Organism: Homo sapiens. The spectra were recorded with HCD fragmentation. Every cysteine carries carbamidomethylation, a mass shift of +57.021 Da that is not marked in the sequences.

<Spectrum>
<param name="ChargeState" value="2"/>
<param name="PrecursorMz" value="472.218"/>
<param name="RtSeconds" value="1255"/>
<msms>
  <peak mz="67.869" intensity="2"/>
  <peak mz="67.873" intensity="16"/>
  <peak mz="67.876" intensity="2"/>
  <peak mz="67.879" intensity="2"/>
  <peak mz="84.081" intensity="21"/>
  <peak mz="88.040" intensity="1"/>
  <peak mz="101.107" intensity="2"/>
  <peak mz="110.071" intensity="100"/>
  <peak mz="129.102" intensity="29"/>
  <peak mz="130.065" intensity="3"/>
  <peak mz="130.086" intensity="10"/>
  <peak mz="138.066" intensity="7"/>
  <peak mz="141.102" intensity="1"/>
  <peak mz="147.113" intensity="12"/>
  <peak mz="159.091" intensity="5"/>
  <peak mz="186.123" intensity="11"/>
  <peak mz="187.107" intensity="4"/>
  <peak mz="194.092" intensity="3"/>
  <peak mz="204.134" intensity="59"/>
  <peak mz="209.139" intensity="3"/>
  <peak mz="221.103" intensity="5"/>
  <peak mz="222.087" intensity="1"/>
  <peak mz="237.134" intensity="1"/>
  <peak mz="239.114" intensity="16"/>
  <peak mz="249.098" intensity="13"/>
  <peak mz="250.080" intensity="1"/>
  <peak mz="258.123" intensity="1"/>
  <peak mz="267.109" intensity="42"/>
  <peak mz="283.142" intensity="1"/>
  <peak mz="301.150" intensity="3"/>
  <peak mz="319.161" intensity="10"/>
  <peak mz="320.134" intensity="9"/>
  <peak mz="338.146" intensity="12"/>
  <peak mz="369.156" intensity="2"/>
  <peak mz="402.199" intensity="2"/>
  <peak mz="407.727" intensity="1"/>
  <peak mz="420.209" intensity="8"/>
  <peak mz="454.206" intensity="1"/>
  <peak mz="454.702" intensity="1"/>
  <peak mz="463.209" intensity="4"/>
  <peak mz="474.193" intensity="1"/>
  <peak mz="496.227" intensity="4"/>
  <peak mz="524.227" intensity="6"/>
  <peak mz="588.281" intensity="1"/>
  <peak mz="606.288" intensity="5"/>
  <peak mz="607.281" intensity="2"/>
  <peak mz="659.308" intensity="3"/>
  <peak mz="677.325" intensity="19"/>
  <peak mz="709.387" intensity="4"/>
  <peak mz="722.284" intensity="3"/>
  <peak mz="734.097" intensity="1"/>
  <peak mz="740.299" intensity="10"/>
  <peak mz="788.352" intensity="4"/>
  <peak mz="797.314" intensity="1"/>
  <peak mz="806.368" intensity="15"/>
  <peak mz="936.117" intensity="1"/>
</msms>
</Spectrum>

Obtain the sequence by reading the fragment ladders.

Charge 2+ and m/z 472.218 put the neutral mass of the precursor at 942.421 Da.

In the y series, reading runs from the C-terminus and begins at water plus a proton (19.018):
y1 147.113: +128.095 = K
y2 204.134: +57.021 = G
y3 319.161: +115.027 = D
y4 420.209: +101.048 = T
y5 606.288: +186.079 = W
y6 677.325: +71.037 = A
y7 806.368: +129.043 = E
Gap between the last y ion and the whole peptide (MH+): 137.06 = H

b series, reading in from the N-terminus, initial value a proton (1.007):
b2 267.109: +266.102 = possibly E + H
b3 338.146: +71.037 = A
b4 524.227: +186.081 = W
b6 740.299: +216.072 = possibly D + T, or E + S
b7 797.314: +57.015 = G
From the last b ion up to MH+ less water: 128.10 = K

The peptide HEAWTDGK is the match, with a theoretical mass of 942.420 Da.

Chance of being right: 0.99
Marked peaks:
110.071  imm(H)
204.134  y2
267.109  b2
129.102  y1-18
84.081  imm(K-17)
677.325  y6
239.114  a2
806.368  y7
249.098  b2-18
338.146  b3
147.113  y1
186.123  y2-18
319.161  y3
740.299  b6
130.086  y1-17
320.134  b3-18
420.209  y4
524.227  b4
606.288  y5
159.091  imm(W)
463.209  prec-18^2
496.227  a4
187.107  y2-17
788.352  y7-18
722.284  b6-18
301.150  y3-18
659.308  y6-18
101.107  imm(K)
402.199  y4-18
797.314  b7
258.123  internal AW
88.040  imm(D)
588.281  y5-18